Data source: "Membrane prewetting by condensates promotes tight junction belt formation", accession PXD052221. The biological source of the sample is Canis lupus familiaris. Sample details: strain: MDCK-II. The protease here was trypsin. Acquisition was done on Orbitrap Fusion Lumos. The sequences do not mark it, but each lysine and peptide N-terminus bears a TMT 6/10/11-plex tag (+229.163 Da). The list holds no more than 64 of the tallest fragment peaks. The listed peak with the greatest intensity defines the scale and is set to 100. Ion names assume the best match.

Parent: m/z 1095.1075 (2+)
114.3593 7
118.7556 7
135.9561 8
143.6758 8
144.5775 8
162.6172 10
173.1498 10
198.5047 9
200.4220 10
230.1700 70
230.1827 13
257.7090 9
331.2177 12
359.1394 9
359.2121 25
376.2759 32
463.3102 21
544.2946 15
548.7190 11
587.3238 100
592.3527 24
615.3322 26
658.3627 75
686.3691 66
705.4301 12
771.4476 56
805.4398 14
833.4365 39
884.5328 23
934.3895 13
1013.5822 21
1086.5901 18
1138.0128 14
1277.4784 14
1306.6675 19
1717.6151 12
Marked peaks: 376.2759 (y1+), 463.3102 (y2+), 592.3527 (y3+), 705.4301 (y4+), 359.2121 (b1+), 587.3238 (b3+), 658.3627 (b4+), 771.4476 (b5+), 884.5328 (b6+), 1013.5822 (b7+), 331.2177 (a1+), 1086.5901 (p-NH3++), 230.1700 (tag ion)
Plausible peptides:
* ELDALLEQQNTIESK: 99%
Mods: only the fixed ones; Formula: C89[13C]8H163N21[15N]2O33; Precursor error: +0.5 ppm; Intensity explained: 58%; Source protein: Conserved oligomeric Golgi complex subunit 4 (COG4, A0A8C0REW2); Location: 62-76; Species: Canis lupus; Precursor neutral mass: 2188.200 Da